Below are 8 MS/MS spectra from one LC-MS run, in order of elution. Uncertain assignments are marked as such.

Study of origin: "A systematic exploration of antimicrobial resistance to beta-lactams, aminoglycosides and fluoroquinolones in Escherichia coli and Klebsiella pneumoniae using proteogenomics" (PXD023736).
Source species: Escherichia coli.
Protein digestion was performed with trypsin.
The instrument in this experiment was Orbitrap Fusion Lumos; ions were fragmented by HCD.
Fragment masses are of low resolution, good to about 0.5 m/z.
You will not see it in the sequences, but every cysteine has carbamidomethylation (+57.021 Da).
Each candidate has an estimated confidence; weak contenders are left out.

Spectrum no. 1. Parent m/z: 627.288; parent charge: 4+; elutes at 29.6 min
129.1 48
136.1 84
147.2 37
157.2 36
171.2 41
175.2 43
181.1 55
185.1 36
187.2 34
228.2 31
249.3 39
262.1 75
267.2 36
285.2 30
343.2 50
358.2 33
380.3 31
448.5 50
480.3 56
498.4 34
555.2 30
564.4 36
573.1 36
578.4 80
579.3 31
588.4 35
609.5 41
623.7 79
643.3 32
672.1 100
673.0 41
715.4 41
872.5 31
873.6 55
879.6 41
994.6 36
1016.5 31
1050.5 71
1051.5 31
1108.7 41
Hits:
1. LASAHYYDELPTEGN[Deamidated]EHGQAFR, probability 90%
Modified residues: deamidation on N15
Explained intensity: 39%
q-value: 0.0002
Source protein: Fumarate hydratase class I, anaerobic (fumB, P14407)
Measured neutral mass: 2505.123 Da
Residues the ladder does not order: L1-A2, S3-A4, Y7-E9, L10-P11, T12-E13, G14-E16, G18-F21
Identified fragments:
imm. Y 136.1
a2 or y1-H2O 157.2
y1 175.2
b2 185.1
b4 343.2
b5 480.3
y5 578.4
y5 iso1 579.3
y11^2 623.7
b6 643.3
y6 715.4
y9 1016.5
b9 1050.5
b9 iso1 1051.5

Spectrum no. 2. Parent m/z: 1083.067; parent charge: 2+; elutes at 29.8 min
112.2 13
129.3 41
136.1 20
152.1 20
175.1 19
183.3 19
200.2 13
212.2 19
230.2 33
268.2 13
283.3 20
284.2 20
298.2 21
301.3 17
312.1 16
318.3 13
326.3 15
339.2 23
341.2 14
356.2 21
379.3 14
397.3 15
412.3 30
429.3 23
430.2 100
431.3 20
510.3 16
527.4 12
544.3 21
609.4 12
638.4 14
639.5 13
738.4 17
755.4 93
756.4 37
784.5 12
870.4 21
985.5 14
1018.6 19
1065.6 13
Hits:
1. TKAQPISVIQIDDPNNPGEK selected as M+1, probability 90%
Modified residues: none
Explained intensity: 59%
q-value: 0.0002
Measured neutral mass: 2164.119 Da (M+1 peak)
Residues the ladder does not order: T1-K2, P5-I6, S7-I11, P14-N15, P17-K20
Identified fragments:
y1-H2O 129.3
b2-H2O 212.2
b2 230.2
b3-H2O 283.3
b3 301.3
b4-NH3 or y4-H2O 412.3
b4 429.3
y4 430.2
y4 iso1 431.3
y5-NH3 527.4
y5 544.3
b6 639.5
y7-NH3 738.4
y7 755.4
y7 iso1 756.4
y8 870.4
y9 985.5

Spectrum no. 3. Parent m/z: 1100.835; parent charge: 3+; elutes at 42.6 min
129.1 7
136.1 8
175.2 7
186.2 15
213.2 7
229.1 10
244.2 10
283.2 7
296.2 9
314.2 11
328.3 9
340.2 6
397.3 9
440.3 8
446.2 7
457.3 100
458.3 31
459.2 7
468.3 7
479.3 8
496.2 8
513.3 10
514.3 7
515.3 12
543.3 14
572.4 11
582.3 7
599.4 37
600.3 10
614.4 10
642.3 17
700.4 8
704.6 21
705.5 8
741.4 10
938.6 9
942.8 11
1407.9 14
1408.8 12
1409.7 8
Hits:
1. GQNNVQGACDMGALPDTYPGYQYVKDPANR selected as M+1, probability 70%
2. GQNN[Deamidated]VQGACDMGALPDTYPGYQYVKDPANR, probability 5%
3. GQN[Deamidated]NVQGACDMGALPDTYPGYQYVKDPANR, probability 5%
Deamidation and a 13C precursor both add about 1 Da.
Source protein: Formate dehydrogenase H (fdhF, P07658)
Measured neutral mass: 3299.483 Da (M+1 peak)
Identified fragments (top candidate):
imm. Y 136.1
y1 175.2
b2 186.2
y4^2 229.1
b3-NH3 283.2
b4-NH3 397.3
y4-NH3 440.3
y4 457.3
y4 iso1 458.3
b5-NH3 496.2
b5 513.3
y5 572.4
y6 700.4
y12^2 704.6
a8 741.4
y16^2 942.8
y12 1407.9
y12 iso1 1408.8

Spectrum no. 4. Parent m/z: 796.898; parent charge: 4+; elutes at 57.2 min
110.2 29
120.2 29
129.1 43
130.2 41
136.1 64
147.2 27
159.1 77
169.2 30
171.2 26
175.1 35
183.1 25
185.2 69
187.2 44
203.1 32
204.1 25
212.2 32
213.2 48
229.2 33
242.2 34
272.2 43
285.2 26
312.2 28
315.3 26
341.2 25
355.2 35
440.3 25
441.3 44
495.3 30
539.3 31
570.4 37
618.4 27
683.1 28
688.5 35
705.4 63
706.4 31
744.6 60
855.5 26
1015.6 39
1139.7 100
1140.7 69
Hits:
1. QTLDVPSIHFDSAWVPYTHFHPIYQGK selected as M+1, probability 90%
Modified residues: none
Explained intensity: 36%
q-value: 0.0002
Source protein: Constitutive lysine decarboxylase (ldcC, P52095)
Measured neutral mass: 3183.563 Da (M+1 peak)
Residues the ladder does not order: Q1-F10, D11-V15, P16-H21, P22-I23, Y24-G26
Identified fragments:
imm. H 110.2
imm. F 120.2
y1-H2O 129.1
imm. Y 136.1
y1 147.2
imm. W 159.1
a3 or y3-NH3 315.3
b4-H2O 440.3
y4 495.3
b5-H2O 539.3
b11-H2O^2 618.4
y17^3 683.1
y6 705.4
y12^2 744.6

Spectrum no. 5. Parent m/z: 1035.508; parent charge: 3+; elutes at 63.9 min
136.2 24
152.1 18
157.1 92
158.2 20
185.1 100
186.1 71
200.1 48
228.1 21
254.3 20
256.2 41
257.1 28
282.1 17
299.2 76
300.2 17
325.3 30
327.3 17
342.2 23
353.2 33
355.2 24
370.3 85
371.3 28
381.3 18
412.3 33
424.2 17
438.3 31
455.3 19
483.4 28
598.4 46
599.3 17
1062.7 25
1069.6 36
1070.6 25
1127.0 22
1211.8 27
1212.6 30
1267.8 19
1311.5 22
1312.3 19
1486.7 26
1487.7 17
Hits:
1. AIANIAQGLESCLYLGN[Deamidated]MDSLRDWGHAK, probability 80%
2. AIANIAQGLESCLYLGNMDSLRDWGHAK selected as M+1, probability 10%
Deamidation and a 13C precursor both add about 1 Da.
Source protein: GDP-mannose 4,6-dehydratase (gmd, P0AC90)
Measured neutral mass: 3103.502 Da
Identified fragments (top candidate):
imm. Y 136.2
a2 157.1
b2 185.1
y2-H2O 200.1
a3 228.1
b3 256.2
a4 342.2
b4-NH3 353.2
y3 355.2
b4 370.3
b4 iso1 371.3
y4 412.3
a5 455.3
b5 483.4
y5 598.4
y5 iso1 599.3
y18^2 1062.7
y9 1069.6
y9 iso1 1070.6
y19^2 1127.0
y23^2 1311.5
b14-H2O 1486.7
y13 1487.7

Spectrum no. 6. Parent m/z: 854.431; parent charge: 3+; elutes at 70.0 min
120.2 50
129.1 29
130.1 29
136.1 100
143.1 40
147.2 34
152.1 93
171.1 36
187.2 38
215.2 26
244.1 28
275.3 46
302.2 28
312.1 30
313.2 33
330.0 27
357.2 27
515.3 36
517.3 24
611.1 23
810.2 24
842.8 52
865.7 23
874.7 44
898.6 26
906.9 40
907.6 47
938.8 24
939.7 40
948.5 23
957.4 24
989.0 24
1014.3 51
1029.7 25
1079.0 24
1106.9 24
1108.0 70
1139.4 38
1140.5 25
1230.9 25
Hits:
1. LGIGEDVEEM[Oxidation]LQSDLRLELEGAK selected as M+1, probability 70%
2. LGIGEDVEEM[Oxidation]LQ[Deamidated]SDLRLELEGAK, probability 15%
Deamidation and a 13C precursor both add about 1 Da.
Source protein: Bacterioferritin (Z4695, A0A9Q6Z9Z5)
Measured neutral mass: 2560.271 Da (M+1 peak)
Identified fragments (top candidate):
a2 143.1
y1 147.2
b2 171.1
y3 275.3
y5 517.3
y14^2 810.2
y15-H2O^2 865.7
y15^2 874.7
y8-NH3 898.6
y16^2 938.8
y17^2 989.0
b19^2 1079.0
y20^2 1139.4
y11 1230.9

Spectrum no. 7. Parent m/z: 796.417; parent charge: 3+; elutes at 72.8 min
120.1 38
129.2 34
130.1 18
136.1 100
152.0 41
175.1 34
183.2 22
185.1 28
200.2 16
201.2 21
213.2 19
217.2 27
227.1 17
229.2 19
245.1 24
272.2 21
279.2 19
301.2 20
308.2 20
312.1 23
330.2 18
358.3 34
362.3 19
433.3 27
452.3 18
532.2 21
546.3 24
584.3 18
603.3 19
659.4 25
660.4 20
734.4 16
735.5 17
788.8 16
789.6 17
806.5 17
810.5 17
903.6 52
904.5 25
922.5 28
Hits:
1. AGLPNEDAPGVYDALPFLIANTK selected as M+1, probability 90%
Modified residues: none
Explained intensity: 45%
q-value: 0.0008
Source protein: Putative oxidoreductase AegA (aegA, P37127)
Measured neutral mass: 2386.229 Da (M+1 peak)
Residues the ladder does not order: A1-G10, V11-L15, N21-K23
Identified fragments:
imm. F 120.1
b2 or y1-H2O 129.2
imm. Y 136.1
y4^2 217.2
y6^2 330.2
y3 362.3
y4 433.3
y8^2 452.3
y5 546.3
y6 659.4
y7 806.5
y8 903.6
y8 iso1 904.5
b10 922.5

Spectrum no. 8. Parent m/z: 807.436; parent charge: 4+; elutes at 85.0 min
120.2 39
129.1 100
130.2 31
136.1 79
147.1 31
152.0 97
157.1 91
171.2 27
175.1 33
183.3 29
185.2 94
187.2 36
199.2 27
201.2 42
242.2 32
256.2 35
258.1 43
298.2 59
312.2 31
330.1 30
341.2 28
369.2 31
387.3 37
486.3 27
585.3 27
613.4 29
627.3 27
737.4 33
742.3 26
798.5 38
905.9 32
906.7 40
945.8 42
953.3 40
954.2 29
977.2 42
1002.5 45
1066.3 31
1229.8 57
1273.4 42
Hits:
1. AILAAAGIAEDVKISELSEGQIDTLRDEVAK selected as M+1, probability 85%
Modified residues: none
Explained intensity: 44%
Source protein: Small ribosomal subunit protein uS13 (rpsM, P0A7T1)
Measured neutral mass: 3225.715 Da (M+1 peak)
Residues the ladder does not order: A1-I2, G7-I8, A9-V12, S15-S18, E19-A30
Identified fragments:
y1-H2O 129.1
y1 147.1
a2 157.1
b2 185.2
b3 298.2
a4 or b8^2 341.2
b4 369.2
y13^2 737.4
y25^3 905.9
y17^2 945.8
y27^3 953.3
y28^3 977.2
y18^2 1002.5
y19^2 1066.3
y23^2 1273.4